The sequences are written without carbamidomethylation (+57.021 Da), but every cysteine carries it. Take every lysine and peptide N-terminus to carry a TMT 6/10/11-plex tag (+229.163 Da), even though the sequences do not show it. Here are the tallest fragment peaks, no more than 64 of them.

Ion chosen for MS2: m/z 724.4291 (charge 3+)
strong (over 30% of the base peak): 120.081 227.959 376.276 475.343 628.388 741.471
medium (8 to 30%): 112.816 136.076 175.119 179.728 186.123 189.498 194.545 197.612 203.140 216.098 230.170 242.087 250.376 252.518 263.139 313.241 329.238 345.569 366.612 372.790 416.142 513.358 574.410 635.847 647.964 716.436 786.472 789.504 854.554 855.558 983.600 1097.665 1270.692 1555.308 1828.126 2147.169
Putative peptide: VALDLIEDNGLTNVVK
Conf.: 99%
PTMs: only the fixed ones | Precursor error: +1.8 ppm | Source protein: type I protein arginine methyltransferase (Art8, Q8SX32) | Precursor neutral mass: 2170.265 Da | Residues the ladder does not order: A2-L3, D8-L11, T12-N13
Fragment matches: int TN 216.098; cleaved tag 230.170; b1 329.238; y1 376.276; int EDNG 416.142; y2 475.343; b3 513.358; y3 574.410; b4 628.388; b5 741.471; y5 789.504; b6 854.554; b7 983.600

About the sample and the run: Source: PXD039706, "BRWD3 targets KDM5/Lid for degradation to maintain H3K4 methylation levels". Species of origin: Drosophila melanogaster. Sample conditions: material: embryos; time: 18-24 h after egg laying; extract: anti-HA immunoprecipitation; mixed conditions: BRWD3-HA IP and Oregon-R control IP, 3 replicates each. The proteins were cleaved with trypsin. Spectra from Orbitrap Fusion, fragmentation method HCD.